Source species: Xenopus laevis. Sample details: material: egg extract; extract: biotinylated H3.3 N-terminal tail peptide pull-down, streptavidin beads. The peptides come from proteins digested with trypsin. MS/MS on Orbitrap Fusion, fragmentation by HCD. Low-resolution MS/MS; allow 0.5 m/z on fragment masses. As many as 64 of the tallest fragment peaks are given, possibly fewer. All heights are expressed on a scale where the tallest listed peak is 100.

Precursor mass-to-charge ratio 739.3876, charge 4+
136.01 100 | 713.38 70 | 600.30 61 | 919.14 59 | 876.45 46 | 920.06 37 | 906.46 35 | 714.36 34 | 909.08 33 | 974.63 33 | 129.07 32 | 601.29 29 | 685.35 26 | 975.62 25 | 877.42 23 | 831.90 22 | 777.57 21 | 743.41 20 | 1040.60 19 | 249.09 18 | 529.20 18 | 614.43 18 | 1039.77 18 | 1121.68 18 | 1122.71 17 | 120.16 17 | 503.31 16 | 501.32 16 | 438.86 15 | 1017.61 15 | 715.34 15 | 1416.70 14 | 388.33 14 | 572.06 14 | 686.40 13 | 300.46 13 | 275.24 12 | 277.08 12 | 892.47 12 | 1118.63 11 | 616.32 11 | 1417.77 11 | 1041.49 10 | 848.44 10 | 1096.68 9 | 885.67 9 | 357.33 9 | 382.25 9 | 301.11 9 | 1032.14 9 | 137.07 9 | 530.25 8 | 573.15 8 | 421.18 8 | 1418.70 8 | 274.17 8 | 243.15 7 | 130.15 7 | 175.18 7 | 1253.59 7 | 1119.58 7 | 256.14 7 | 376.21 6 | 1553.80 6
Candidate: RPGAFAIYLEPWHYDVFEFLDLKK
Reliability: very strong, 99%
Other candidates: none in contention
Modifications: none; Formula: C145H204N32O35; Monoisotopic mass: 2953.5167 Da; Precursor error: +1.6 ppm; Share of listed intensity explained: 68%; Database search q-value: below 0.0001; Precursor neutral mass: 2953.521 Da; Residues whose order the peaks leave open: R1-A4, L9-E10, P11-W12, V16-F17
Identified fragments: 120.16 [imm. F], 129.07 [a1 or y1-18], 136.01 [imm. Y], 243.15 [y4-18(2+)], 256.14 [b5-18(2+)], 275.24 [y2], 301.11 [b6(2+)], 357.33 [b7(2+)], 382.25 [b4], 388.33 [y3], 438.86 [b8(2+)], 501.32 [a5], 503.31 [y4], 529.20 [b5], 530.25 [b5 isotope], 600.30 [b6], 601.29 [b6 isotope], 616.32 [y5], 685.35 [a7], 713.38 [b7], 714.36 [b7 isotope], 777.57 [y12(2+)], 848.44 [a8], 876.45 [b8], 877.42 [b8 isotope], 892.47 [y7], 909.08 [b15(2+)], 919.14 [y14(2+)], 974.63 [y15-18(2+)], 1032.14 [b17(2+)], 1096.68 [b18(2+)], 1118.63 [b10], 1119.58 [b10 isotope], 1121.68 [y17(2+)], 1253.59 [y10], 1416.70 [y11], 1417.77 [y11 isotope], 1553.80 [y12]